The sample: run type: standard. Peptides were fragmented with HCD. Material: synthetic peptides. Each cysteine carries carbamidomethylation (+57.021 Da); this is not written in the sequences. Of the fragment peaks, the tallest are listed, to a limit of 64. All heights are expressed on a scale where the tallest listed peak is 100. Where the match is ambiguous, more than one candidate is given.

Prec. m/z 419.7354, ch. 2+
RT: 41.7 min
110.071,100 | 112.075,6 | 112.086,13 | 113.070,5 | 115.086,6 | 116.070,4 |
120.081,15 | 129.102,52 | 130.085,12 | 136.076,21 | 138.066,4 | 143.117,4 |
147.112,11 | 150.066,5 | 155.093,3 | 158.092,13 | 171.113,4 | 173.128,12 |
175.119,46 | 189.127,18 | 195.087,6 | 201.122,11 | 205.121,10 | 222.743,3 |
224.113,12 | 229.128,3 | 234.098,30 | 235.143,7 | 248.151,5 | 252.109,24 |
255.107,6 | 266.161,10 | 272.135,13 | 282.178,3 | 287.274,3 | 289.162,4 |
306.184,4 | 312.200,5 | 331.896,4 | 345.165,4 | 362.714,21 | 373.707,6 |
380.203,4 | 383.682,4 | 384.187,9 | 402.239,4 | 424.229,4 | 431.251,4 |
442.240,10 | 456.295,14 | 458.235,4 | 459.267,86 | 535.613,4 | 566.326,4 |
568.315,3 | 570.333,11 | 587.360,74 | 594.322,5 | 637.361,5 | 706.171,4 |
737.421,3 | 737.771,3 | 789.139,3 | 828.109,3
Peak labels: y_1 +R 175.119 | y_2 +N 289.162 | y_4 +GL 459.267 | y_5 +K 587.360 | y_6++ +H 362.714 | b_3 +GGH 252.109 | b_4 +K 380.203 | y_1-NH3 158.092 | y_2-NH3 272.135 | y_4-NH3 442.240 | y_5-NH3 570.333 | b_3-H2O 234.098 | a_3 224.113 | internal-GL-CO 143.117 | internal-GL 171.113 | internal-GH 195.087 | internal-HK 266.161 | imm(H) 110.071 | imm(R-NH3) 112.086
Interpretation: GGHKGLNR
Reliability: near certain
Formula: C34H59N15O10
Calculated mass: 837.4569 Da
Error: -0.8 ppm
Intensity explained: 60%
Cleavages seen: 5 of 7
Residues whose order the peaks leave open: G5-L6